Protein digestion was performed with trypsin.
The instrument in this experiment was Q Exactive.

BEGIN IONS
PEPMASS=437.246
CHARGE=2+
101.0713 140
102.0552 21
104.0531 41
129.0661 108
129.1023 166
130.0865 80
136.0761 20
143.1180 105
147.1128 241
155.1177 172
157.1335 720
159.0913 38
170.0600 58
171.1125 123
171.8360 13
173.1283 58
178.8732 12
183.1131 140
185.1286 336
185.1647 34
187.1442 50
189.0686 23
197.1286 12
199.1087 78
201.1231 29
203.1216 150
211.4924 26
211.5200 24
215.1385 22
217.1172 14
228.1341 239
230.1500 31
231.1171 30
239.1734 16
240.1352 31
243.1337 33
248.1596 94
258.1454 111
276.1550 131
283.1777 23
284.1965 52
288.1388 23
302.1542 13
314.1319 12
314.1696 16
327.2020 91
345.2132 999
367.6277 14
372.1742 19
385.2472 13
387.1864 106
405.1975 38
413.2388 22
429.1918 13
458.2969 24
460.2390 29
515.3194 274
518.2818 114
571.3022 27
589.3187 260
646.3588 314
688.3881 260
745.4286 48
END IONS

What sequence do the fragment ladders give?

Precursor m/z 437.246, charge 2+, neutral mass 872.477 Da.

The y series is read from the C-terminus and starts from water plus a proton (19.018):
y1 147.1128: +128.0950 = K
y2 248.1596: +101.0468 = T
y3 345.2132: +97.0536 = P
y4 458.2969: +113.0837 = L/I
y5 515.3194: +57.0225 = G
y6 646.3588: +131.0394 = M
y7 745.4286: +99.0698 = V
The gap from the last y ion to the whole peptide (MH+) is 128.06, which corresponds to a gap, perhaps Q, or A + G

Beginning at a proton (1.007), read the b ions from the N-terminus:
b? 129.0661: +128.0588 = a gap, perhaps Q, or A + G
b? 228.1341: +99.0680 = V

These steps get as far as [128.0588]VMGLPTK, leaving the gaps open. L is written for L/I.

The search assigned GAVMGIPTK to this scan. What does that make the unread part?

The gap of 128.0588 is GA, calculated 128.059.
Its calculated mass is 872.479 Da, and the precursor gives 872.477.

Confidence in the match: very strong
Explained peaks:
- a2, 101.07
- M immonium, 104.05
- b2, 129.07
- y1-H2O, 129.10
- y1-NH3, 130.09
- internal-AV-CO, 143.12
- y1, 147.11
- internal-AV, 171.11
- internal-MG, 189.07
- internal-PT, 199.11
- internal-VM-CO, 203.12
- b3, 228.13
- y2-H2O, 230.15
- internal-VM, 231.12
- y2, 248.16
- internal-VMG, 288.14
- internal-AVM, 302.15
- y3-H2O, 327.20
- y3, 345.21
- y4, 458.30
- y5, 515.32
- y6, 646.36
- y7, 745.43